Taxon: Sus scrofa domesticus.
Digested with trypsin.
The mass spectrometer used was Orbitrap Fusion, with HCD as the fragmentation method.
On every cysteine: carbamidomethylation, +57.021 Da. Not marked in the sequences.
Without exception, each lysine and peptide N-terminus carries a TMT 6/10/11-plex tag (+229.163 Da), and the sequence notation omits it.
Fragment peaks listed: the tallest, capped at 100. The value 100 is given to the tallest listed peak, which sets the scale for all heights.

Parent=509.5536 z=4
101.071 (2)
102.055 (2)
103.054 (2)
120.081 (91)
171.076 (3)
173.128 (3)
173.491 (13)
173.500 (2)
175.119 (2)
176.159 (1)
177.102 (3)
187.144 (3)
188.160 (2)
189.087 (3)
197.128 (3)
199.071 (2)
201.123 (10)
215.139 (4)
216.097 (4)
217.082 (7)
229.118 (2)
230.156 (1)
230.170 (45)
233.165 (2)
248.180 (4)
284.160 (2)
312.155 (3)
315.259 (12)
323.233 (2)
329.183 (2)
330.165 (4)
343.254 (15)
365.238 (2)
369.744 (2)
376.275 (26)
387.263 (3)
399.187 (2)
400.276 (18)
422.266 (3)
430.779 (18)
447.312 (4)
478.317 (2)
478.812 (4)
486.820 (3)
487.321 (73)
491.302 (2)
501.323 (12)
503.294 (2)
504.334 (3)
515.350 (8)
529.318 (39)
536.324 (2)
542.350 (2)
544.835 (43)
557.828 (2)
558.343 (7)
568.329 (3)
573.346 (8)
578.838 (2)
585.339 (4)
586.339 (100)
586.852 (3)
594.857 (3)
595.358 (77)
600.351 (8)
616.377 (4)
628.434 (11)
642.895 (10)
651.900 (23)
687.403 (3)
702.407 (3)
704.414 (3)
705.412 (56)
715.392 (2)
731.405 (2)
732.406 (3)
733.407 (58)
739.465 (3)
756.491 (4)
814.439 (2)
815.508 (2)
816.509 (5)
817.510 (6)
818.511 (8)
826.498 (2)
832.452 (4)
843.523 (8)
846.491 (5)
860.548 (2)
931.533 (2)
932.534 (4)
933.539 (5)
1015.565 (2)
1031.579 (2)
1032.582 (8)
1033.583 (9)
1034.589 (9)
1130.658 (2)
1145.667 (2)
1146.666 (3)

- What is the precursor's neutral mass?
  It is 2034.185 Da, since (m/z − 1.00728) × 4 gives that value.

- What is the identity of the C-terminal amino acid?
  Lysine, written K.

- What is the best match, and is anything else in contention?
  IGEGFLTDLSQLRK (confidence 0.99)

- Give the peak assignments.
  b4 586.339, immonium F 120.081, y8++ 595.358, y6++ 487.321, b5 733.407, a5 705.412, intact tag 230.170, y7++ 544.835, b3 529.318, y1 376.275, y9++ 651.900, y5++ 430.779, b2 400.276, b1 343.254, a3 501.323, a1 315.259, y3-NH3 628.434, y9-H2O++ 642.895, int(LS) 201.123, y5-NH3 843.523, y2-NH3 515.350, a4 558.343, int(TD) 217.082, b6 846.491, y4-NH3 756.491, int(LT) 215.139, int(LTD) 330.165, int(SQ) 216.097, y6-NH3++ 478.812, int(TD-CO) 189.087, int(LS-CO) 173.128, b4-H2O 568.329, int(LTD-H2O) 312.155, y5-NH3++ 422.266, y4++ 387.263, int(LT-CO) 187.144, int(LT-H2O) 197.128, int(DL) 229.118, y7-NH3++ 536.324, y5 860.548, b5-H2O 715.392, immonium E 102.055, immonium Q 101.071, int(TD-H2O) 199.071, y6-H2O++ 478.317, y3++ 323.233, int(LSQ) 329.183

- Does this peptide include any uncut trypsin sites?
  1 missed, following R13.

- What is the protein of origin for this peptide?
  Alpha-1,4 glucan phosphorylase (PYGB, A0A5G2QWP3), residues 513 to 526; number of other genes with the same peptide: 12.

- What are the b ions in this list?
  b1, b2, b3, b4, b5 and b6.

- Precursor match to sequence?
  The m/z calculates to 509.5543, so the error is -1.3 ppm.